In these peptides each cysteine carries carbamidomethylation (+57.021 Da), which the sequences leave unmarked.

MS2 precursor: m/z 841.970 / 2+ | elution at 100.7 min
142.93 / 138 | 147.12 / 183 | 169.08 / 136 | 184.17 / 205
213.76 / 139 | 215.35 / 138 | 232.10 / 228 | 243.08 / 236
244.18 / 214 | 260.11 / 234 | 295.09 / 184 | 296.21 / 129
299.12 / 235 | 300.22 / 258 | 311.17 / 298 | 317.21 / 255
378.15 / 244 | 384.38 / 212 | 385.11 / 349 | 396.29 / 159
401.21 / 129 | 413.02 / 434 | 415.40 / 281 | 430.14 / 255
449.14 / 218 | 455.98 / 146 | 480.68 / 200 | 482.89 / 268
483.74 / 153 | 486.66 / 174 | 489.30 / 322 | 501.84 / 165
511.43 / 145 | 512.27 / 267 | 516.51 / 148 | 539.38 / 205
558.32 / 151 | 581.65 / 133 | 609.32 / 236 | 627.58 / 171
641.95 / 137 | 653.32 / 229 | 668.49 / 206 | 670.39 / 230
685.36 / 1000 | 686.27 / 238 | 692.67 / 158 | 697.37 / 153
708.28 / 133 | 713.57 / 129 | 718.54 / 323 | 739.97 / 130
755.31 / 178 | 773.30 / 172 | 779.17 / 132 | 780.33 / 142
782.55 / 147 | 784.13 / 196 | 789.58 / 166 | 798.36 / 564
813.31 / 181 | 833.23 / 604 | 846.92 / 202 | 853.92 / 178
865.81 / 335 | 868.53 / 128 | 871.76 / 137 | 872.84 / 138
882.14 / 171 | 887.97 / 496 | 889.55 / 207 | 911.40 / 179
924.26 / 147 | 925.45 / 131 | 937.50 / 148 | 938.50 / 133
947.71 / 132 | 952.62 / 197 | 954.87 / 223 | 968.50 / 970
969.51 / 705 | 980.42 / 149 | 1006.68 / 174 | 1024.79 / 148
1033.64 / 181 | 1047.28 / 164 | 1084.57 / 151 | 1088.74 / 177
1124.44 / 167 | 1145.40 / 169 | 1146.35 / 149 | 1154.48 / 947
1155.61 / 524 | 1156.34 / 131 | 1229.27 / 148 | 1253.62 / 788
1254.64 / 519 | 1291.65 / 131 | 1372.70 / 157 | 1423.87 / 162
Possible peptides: {"QMGIVWGILPVNIDK": "99%"}
Formula: C78H127N19O20S
Calculated mass: 1681.9225 Da
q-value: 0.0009
Annotation:
| m/z | ion |
|---|---|
| 147.12 | y1 |
| 232.10 | a2 |
| 243.08 | b2-NH3 |
| 260.11 | b2 |
| 299.12 | b3-H2O |
| 413.02 | b4-NH3 |
| 430.14 | b4 |
| 489.30 | y4 |
| 512.27 | b5-NH3 |
| 685.36 | y6 |
| 686.27 | y6 isotope |
| 697.37 | b6-H2O |
| 755.31 | b7-NH3 |
| 798.36 | y7 |
| 833.23 | p-H2O 2+ |
| 911.40 | y8 |
| 968.50 | y9 |
| 969.51 | y9 isotope |
| 980.42 | b9-H2O |
| 1154.48 | y10 |
| 1155.61 | y10 isotope |
| 1253.62 | y11 |
| 1254.64 | y11 isotope |
| 1291.65 | b12-NH3 |
| 1423.87 | y13 |

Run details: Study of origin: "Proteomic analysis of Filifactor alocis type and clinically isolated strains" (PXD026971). Origin (species): Filifactor alocis. The study compares the whole proteomes of a Filifactor alocis reference strain and nine clinical oral isolates by label-free quantification, in triplicate cultures per strain. Strains carrying the RTX toxin gene ftxA are compared with strains lacking it. Sample conditions: material: cells; medium: fastidious anaerobe agar; time: 3 days; extract: tryptic digest (PreOmics iST). enzyme=trypsin. Fragment spectra were generated by HCD and measured on Orbitrap Fusion. Fragment masses are of low resolution, good to about 0.5 m/z.